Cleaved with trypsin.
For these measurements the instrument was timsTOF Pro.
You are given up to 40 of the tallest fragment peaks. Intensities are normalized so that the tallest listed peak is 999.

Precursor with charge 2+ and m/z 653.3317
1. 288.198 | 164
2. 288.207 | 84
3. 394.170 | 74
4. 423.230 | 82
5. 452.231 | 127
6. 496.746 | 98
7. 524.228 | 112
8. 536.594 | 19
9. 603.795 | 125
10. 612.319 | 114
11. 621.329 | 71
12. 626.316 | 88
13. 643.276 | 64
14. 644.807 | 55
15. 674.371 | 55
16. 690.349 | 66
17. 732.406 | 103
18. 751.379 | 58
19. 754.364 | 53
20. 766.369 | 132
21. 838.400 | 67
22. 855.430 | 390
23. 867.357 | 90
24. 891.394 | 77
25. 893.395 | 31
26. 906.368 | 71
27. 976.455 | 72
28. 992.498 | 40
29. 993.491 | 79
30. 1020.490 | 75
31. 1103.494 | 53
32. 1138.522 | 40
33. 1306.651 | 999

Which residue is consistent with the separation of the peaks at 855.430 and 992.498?
The spacing comes out at 137.068. That corresponds to histidine (H), residue mass 137.059.

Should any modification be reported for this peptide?
No modifications to list.

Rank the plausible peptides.
#1 VDVHSDLHDIR	0.99

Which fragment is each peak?
y2 at 288.207, y7 at 855.430, y8 at 992.498, y8^2 at 496.746, y10^2 at 603.795, b7 at 766.369, y6-17 at 751.379, y7-17 at 838.400, prec-17^2 at 644.807

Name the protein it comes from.
Fe-S cluster assembly protein SufD (BKM63_06865, A0A1J7BV56), residues 18 to 28; number of other genes with the same peptide: 1.

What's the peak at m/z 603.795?
m/z 603.795 represents y10^2, namely the last 10 residues (DVHSDLHDIR), charge 2+.

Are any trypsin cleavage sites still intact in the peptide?
No.

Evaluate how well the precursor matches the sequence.
With a calculated m/z of 653.3309, the error comes to +1.2 ppm.